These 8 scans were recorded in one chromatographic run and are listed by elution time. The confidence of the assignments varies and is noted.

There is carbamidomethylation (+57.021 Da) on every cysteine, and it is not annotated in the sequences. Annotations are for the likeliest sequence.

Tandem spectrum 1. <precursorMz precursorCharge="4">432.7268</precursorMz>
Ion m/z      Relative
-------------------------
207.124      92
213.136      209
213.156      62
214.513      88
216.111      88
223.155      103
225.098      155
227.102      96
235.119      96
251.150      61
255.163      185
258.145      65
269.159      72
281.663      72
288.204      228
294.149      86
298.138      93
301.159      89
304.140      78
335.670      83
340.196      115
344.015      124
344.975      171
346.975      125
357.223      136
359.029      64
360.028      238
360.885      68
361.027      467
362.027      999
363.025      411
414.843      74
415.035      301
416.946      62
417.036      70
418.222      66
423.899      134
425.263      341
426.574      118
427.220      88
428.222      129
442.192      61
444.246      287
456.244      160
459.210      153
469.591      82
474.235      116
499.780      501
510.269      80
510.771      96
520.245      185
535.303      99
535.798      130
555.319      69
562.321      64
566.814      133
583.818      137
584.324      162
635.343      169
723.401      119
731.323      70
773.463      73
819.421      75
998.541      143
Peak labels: 288.204 (y2) | 425.263 (y3) | 213.136 (y3 2+) | 562.321 (y4) | 281.663 (y4 2+) | 819.421 (y6) | 510.269 (y7 2+) | 566.814 (y8 2+) | 635.343 (y9 2+) | 423.899 (y9 3+) | 469.591 (y10 3+) | 225.098 (b2) | 459.210 (b4) | 304.140 (b3-H2O) | 428.222 (precursor-H2O 4+) | 510.771 (y7 2+ isotope)
Top candidate: HSPHHLK[+72.0211]EQHHIR
How sure: likely, 75%
Other possibilities: other - long shot, 25%

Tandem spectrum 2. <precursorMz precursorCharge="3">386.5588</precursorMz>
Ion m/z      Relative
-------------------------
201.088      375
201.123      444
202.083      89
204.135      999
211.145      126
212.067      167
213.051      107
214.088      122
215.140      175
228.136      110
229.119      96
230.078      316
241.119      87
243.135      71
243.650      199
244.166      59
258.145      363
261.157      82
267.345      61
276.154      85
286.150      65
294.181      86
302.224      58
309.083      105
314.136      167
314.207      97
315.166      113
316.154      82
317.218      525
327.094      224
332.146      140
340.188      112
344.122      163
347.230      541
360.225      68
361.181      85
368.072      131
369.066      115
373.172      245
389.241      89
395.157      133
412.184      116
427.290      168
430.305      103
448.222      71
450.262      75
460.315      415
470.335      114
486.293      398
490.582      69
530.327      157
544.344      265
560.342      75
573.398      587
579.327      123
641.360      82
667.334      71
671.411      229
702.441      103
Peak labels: 276.154 (y2) | 389.241 (y3) | 486.293 (y4) | 243.650 (y4 2+) | 671.411 (y6) | 450.262 (y8 2+) | 258.145 (b2) | 373.172 (b3) | 241.119 (b2-NH3)
Top candidate: GK[+72.0211]DIGKPIEK as its M+1 isotope
How sure: very likely, 90%
Modified residues: lactylation on K2; Formula: C51H89N13O17; Calculated monoisotopic mass: 1155.6499 Da

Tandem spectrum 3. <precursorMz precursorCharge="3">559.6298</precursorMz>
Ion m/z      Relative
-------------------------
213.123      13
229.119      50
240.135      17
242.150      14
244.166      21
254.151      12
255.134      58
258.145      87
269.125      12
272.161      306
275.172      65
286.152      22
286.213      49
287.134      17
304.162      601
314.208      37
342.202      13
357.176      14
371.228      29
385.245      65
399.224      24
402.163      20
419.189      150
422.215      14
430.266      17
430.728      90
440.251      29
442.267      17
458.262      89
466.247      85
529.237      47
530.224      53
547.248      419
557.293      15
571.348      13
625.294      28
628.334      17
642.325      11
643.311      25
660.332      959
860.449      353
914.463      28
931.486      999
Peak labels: 304.162 (y2) | 419.189 (y3) | 547.248 (y4) | 660.332 (y5) | 860.449 (y7) | 430.728 (y7 2+) | 286.152 (y2-H2O) | 287.134 (y2-NH3) | 402.163 (y3-NH3) | 529.237 (y4-H2O) | 530.224 (y4-NH3) | 642.325 (y5-H2O) | 643.311 (y5-NH3) | 422.215 (y7-NH3 2+) | 242.150 (internal LQ) | 314.208 (internal TVL) | 357.176 (internal LQD) | 442.267 (internal TVLQ)
Top candidate: GTRDSVK[+72.0211]TVLQDER as its M+1 isotope
How sure: toss-up, 40%
Other possibilities: other - toss-up, 60%

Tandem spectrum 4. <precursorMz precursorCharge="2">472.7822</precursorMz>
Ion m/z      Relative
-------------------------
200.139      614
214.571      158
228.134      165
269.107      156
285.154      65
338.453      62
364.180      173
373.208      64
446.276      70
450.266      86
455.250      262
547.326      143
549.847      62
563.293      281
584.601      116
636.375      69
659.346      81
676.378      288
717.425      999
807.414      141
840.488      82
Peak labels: 446.276 (y3) | 547.326 (y4) | 717.425 (y6) | 228.134 (b2) | 285.154 (b3) | 200.139 (a2) | 373.208 (internal TK[+72.0211]A)
Top candidate: NIGLTK[+72.0211]AR
How sure: very likely, 90%
Modified residues: lactylation on K6; Formula: C40H73N13O13; Calculated monoisotopic mass: 943.5451 Da

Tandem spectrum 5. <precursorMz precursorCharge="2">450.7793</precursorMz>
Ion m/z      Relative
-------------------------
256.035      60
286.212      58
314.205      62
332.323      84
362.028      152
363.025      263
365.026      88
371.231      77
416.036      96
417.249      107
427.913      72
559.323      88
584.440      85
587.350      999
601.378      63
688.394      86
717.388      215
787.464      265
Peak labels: 417.249 (y3) | 587.350 (y5) | 787.464 (y6) | 314.205 (b2) | 371.231 (b3) | 286.212 (a2)
Top candidate: LK[+72.0211]GILER
How sure: very likely, 90%
Modified residues: lactylation on K2; Formula: C40H73N11O12; Calculated monoisotopic mass: 899.5440 Da

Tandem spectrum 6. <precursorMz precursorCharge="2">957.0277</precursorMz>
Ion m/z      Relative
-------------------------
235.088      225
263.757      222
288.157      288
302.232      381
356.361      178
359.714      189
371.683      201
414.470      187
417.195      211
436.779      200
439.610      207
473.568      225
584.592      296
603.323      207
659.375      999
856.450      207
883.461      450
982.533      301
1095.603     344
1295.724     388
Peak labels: 659.375 (y6) | 883.461 (y8) | 982.533 (y9) | 1095.603 (y10) | 1295.724 (y12) | 856.450 (y15 2+) | 288.157 (b3) | 417.195 (internal SK[+72.0211]E)
Top candidate: TVSK[+72.0211]ESLLVSHPSVQTK as its M+1 isotope
How sure: toss-up, 40%
Other possibilities: other - toss-up, 60%

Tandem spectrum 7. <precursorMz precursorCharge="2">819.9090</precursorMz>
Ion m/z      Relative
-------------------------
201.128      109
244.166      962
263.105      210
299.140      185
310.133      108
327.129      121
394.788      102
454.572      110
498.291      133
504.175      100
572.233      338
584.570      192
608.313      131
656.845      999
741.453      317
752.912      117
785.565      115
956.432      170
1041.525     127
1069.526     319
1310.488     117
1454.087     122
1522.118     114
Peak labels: 244.166 (y2) | 741.453 (y6) | 608.313 (y10 2+) | 656.845 (y11 2+) | 299.140 (a2) | 263.105 (internal DF) | 498.291 (internal PSK[+72.0211]I) | 572.233 (internal PPDFD)
Top candidate: YYPPDFDPSK[+72.0211]IPK
How sure: toss-up, 40%
Other possibilities: other - toss-up, 60%

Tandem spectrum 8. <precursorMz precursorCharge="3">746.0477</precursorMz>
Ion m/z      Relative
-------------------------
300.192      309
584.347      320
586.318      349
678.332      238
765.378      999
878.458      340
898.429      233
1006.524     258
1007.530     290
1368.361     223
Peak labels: 678.332 (y6) | 765.378 (y7) | 878.458 (y8) | 1006.524 (y9) | 300.192 (b2) | 586.318 (b5) | 898.429 (b8-H2O) | 1007.530 (y9 isotope)
Top candidate: VK[+72.0211]TQGQDSLEAQLSSLESSR as its M+1 isotope
How sure: toss-up, 40%
Other possibilities: other - toss-up, 60%

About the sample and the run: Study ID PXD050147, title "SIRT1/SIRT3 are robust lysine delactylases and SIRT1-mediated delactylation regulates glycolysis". Organism(s): Homo sapiens. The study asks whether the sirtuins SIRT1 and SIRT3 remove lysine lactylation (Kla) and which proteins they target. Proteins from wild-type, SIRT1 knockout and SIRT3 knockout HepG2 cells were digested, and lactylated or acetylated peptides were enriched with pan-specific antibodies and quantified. Experimental condition: strain: HepG2; material: cells; health: hepatoblastoma; genotype: SIRT1 knockout; extract: lysine lactylation peptide enrichment (pan anti-Kla). The proteins were cleaved with trypsin. Mass spectrometer: Q Exactive HF. Fragmentation method: HCD.